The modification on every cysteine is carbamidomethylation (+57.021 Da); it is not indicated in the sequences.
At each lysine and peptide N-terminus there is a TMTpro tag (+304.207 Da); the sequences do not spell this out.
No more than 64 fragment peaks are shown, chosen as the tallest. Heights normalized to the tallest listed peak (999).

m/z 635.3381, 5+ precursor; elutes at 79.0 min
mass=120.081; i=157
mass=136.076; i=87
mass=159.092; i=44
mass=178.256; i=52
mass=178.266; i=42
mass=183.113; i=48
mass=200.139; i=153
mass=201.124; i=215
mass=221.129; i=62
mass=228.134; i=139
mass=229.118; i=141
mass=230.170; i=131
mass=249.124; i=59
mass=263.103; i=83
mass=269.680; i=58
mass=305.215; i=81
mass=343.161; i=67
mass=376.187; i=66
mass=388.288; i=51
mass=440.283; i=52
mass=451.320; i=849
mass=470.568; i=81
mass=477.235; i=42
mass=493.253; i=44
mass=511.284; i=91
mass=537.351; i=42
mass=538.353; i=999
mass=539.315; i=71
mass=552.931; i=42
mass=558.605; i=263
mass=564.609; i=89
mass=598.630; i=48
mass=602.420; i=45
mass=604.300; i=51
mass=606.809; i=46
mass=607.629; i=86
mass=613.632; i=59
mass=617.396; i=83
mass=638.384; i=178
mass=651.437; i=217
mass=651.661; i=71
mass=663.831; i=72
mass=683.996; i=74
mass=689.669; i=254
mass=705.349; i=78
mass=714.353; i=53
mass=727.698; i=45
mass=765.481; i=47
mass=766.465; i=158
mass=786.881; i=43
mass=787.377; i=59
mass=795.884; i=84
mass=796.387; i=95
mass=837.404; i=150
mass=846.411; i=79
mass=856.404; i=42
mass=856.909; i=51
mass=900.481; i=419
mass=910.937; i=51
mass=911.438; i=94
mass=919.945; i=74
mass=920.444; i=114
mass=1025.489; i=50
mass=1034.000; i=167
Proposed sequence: NLQHHDYNTYTFLDLNLDLSK
How sure: firm
Chemical formula: C131[13C]14H220N32[15N]4O43 | Intensity explained: 70% | Bond coverage: 11 of 20 | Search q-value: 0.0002 | Taxon: Mus musculus | Residues the ladder does not order: N1-Y7, L13-D14, L15-L17
Ion assignments: 538.353 [y2+], 451.320 [y1+], 689.669 [b14+++], 651.437 [y3+], 201.124 [internal-LS], 1034.000 [b14++], 766.465 [y4+], 120.081 [imm(F)], 200.139 [internal-LN-CO], 837.404 [b11-H2O++], 229.118 [internal-LD], 228.134 [internal-LN], 920.444 [b12++ iso1], 796.387 [b10++ iso1], 911.438 [b12-NH3++], 564.609 [b11+++], 136.076 [imm(Y)], 795.884 [b10++], 305.215 [whole tag], 846.411 [b11++], 705.349 [b9-H2O++], 919.945 [b12++], 663.831 [b8++], 343.161 [internal-DLN], 376.187 [internal-FLD], 221.129 [internal-TF-CO], 613.632 [b12+++], 249.124 [internal-TF], 787.377 [b10-NH3++], 269.680 [y2++], 714.353 [b9++], 910.937 [b12-H2O++], 1025.489 [b14-NH3++], 183.113 [internal-LS-H2O], 606.809 [b7++], 786.881 [b10-H2O++], 477.235 [internal-TFLD]

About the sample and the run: The analysed material came from Mus musculus. Peptides were generated by digestion with trypsin. The spectra come from Orbitrap Fusion Lumos, and fragmentation was by HCD.